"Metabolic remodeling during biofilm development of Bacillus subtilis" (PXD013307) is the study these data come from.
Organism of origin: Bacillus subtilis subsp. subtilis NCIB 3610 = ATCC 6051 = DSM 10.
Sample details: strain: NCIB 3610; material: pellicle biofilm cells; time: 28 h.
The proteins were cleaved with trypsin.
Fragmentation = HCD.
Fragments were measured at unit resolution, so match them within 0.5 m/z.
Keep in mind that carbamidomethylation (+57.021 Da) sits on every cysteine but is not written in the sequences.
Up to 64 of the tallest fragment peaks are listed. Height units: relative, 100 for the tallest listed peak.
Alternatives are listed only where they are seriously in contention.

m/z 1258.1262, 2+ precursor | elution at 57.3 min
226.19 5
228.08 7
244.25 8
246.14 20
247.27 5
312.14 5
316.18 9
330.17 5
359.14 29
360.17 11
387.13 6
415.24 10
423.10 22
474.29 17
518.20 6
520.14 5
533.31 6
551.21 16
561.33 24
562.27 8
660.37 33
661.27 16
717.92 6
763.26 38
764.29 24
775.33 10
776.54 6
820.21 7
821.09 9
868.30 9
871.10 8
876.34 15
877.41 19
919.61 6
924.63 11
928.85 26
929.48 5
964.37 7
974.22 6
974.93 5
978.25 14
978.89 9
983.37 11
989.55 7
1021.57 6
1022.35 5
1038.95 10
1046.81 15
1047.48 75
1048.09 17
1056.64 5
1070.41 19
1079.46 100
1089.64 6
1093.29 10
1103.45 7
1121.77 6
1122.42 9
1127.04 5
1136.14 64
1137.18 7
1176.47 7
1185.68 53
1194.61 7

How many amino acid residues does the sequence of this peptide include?
Residues: 22.

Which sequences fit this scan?
YGSDKPDTRFDMLLTDVSDIVK
Match confidence: high, 99%

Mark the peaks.
228.08 y2-H2O
246.14 y2
359.14 y3
423.10 b4
474.29 y4
533.31 b5-H2O
551.21 b5
561.33 y5
562.27 y5 isotope
660.37 y6
661.27 y6 isotope
763.26 b7
764.29 b7 isotope
775.33 y7
876.34 y8
877.41 y15 2+
989.55 y9
1047.48 y18 2+
1079.46 b19 2+

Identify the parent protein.
Aspartate--tRNA(Asp/Asn) ligase (aspS, O32038), residues 286 to 307.